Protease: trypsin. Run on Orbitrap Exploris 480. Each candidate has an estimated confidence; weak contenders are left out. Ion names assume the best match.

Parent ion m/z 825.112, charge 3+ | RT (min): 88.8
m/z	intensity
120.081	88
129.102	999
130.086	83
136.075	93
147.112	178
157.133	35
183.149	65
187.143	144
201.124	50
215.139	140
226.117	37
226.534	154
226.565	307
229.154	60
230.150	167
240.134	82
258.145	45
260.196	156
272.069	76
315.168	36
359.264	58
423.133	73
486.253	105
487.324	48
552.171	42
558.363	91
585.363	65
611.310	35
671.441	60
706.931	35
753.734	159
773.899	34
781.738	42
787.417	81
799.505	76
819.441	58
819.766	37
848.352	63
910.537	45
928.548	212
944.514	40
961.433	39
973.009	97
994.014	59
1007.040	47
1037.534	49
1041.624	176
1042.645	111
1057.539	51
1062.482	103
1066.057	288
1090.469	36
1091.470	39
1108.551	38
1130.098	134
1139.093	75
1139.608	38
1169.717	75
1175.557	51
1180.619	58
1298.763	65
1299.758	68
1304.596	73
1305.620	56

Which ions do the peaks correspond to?
m/z 129.102: y1-H2O
m/z 130.086: y1-NH3
m/z 147.112: y1
m/z 187.143: a2
m/z 215.139: b2
m/z 230.150: internal TK
m/z 240.134: internal EK-H2O
m/z 258.145: internal EK
m/z 260.196: y2
m/z 315.168: internal KGE
m/z 359.264: y3
m/z 486.253: internal DIEK
m/z 487.324: y4
m/z 558.363: y5
m/z 585.363: y10++
m/z 671.441: y6
m/z 753.734: y20+++
m/z 787.417: y21+++
m/z 799.505: y7
m/z 819.441: prec-NH3+++
m/z 910.537: y8-H2O
m/z 928.548: y8
m/z 944.514: y16++
m/z 973.009: y17++
m/z 994.014: b18++
m/z 1037.534: y18++
m/z 1041.624: y9
m/z 1057.539: y19-NH3++
m/z 1062.482: b10
m/z 1066.057: y19++
m/z 1130.098: y20++
m/z 1169.717: y10
m/z 1175.557: b11
m/z 1180.619: y21++
m/z 1298.763: y11
m/z 1299.758: y11 iso1
m/z 1304.596: b12

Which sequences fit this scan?
1) ITKGEGTMEDIEKLEQLAQVIK: 99%